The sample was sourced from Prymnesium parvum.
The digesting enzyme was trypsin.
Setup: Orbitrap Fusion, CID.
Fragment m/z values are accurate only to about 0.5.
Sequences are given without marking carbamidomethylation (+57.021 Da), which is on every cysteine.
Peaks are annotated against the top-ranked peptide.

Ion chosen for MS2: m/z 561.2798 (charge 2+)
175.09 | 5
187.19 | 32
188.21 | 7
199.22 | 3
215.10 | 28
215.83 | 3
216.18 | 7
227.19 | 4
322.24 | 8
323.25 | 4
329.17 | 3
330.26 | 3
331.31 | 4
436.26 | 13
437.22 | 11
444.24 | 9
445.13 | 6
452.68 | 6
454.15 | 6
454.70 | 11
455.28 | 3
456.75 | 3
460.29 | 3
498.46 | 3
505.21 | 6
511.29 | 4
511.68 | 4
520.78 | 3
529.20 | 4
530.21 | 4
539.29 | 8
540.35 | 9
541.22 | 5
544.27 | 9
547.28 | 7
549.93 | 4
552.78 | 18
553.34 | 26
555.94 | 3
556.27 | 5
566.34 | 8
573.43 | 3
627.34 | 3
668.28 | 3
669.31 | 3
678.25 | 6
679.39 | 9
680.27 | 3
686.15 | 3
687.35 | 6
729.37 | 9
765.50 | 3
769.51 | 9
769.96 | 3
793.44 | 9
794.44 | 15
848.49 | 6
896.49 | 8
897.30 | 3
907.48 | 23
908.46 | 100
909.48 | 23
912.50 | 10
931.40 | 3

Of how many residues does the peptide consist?
Residues: 9.

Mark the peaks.
mz,ion
175.09,y1
322.24,y2
436.26,y3
793.44,y6
907.48,y7
215.10,b2
329.17,b3
444.24,b4
547.28,y4-H2O
539.29,b5-H2O
540.35,b5-NH3
668.28,b6-H2O
187.19,a2

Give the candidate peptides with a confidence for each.
TLNDLENFR (near certain)

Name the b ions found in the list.
b2, b3 and b4.